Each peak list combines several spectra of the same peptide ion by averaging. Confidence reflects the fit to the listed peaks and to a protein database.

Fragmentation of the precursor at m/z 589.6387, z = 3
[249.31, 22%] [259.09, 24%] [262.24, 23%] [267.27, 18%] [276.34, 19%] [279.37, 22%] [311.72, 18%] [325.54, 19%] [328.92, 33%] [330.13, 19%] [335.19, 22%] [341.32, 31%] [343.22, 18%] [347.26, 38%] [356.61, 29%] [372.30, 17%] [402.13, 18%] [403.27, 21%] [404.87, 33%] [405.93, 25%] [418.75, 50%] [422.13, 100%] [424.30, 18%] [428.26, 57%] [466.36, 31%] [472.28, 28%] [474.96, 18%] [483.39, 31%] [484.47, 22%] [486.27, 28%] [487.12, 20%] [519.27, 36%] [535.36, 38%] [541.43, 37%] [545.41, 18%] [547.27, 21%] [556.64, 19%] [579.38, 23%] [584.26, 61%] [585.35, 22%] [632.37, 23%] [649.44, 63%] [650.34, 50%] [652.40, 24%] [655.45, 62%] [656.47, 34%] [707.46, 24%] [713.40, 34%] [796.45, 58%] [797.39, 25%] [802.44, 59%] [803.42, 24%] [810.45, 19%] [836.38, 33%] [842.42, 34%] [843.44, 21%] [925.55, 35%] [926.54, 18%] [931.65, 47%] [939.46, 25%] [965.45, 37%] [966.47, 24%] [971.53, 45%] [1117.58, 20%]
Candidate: KAHEIAGEEFNL(+6)SSTK
Certainty: very strong, 99%
Could also be: none in contention
PTMs: a heavy SILAC label on L12 | Elemental formula: C70[13C]6H121N21O27 | From protein: DNA polymerase I (polA, P00582) | Residues: 569-584
Peak annotations:
335.19  y3
422.13  y4
541.43  y5
655.45  y6
802.44  y7
931.65  y8
1117.58  y10
547.27  y15^3
579.38  b5
707.46  b7
836.38  b8
418.75  b8^2
965.45  b9
483.39  b9^2
556.64  b10^2
632.37  b6-H2O
466.36  y8^2 or b4
656.47  y6 M+1
803.42  y7 M+1
966.47  b9 M+1

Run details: The analysed material came from Escherichia coli. Fragmentation technique: HCD. Expect fragment mass errors of up to 0.5 m/z.